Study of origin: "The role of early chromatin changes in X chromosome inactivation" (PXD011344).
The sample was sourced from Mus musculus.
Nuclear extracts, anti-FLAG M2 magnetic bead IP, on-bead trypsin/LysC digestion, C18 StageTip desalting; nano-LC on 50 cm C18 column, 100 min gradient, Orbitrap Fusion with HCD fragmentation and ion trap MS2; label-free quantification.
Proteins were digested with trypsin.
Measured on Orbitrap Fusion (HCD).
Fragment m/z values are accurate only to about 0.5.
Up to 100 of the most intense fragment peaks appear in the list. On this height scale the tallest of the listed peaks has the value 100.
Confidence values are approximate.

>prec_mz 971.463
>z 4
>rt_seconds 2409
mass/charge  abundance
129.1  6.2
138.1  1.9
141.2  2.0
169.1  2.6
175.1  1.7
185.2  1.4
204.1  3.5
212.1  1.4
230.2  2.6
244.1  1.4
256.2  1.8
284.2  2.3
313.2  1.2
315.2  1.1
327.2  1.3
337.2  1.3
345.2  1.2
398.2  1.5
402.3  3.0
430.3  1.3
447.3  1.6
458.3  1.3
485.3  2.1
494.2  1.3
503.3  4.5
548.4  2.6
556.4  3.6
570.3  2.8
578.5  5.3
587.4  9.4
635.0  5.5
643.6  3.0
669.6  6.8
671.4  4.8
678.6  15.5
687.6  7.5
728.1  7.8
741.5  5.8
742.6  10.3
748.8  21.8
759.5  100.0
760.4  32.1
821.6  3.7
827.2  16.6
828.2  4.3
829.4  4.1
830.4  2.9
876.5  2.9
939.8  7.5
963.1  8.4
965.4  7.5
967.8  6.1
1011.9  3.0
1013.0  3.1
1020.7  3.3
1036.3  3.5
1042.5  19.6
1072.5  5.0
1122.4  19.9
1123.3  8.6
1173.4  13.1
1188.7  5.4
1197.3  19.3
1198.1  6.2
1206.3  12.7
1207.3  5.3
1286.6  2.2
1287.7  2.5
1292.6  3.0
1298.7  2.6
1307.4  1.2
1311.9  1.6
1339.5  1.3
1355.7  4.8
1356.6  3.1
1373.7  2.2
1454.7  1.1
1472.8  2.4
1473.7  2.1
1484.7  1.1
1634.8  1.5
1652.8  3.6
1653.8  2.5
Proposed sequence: TKGDTPASAAGDTLSVPAPAVQHEDTIKTEC[Dioxidation]PNTNEGK 35%
Neutral mass: 3881.823 Da
Matched peaks: y1-H2O (129.1), y2 (204.1), b2 (230.2), b4 (402.3), b5-H2O (485.3), b5 (503.3), y5 (548.4), b13++ (587.4), b7 (671.4), b15-H2O++ (678.6), b15++ (687.6), y20-H2O+++ or y7-NH3 (742.6), y20+++ (748.8), y7 (759.5), y7 13C (760.4), b9 (829.4), b31+++ or y30+++ (1042.5), b12 (1072.5), y20++ (1122.4), b13 (1173.4), y22-H2O++ (1197.3), y22++ (1206.3), b14 (1286.6), b15 (1373.7), b16 (1472.8), b16 13C (1473.7)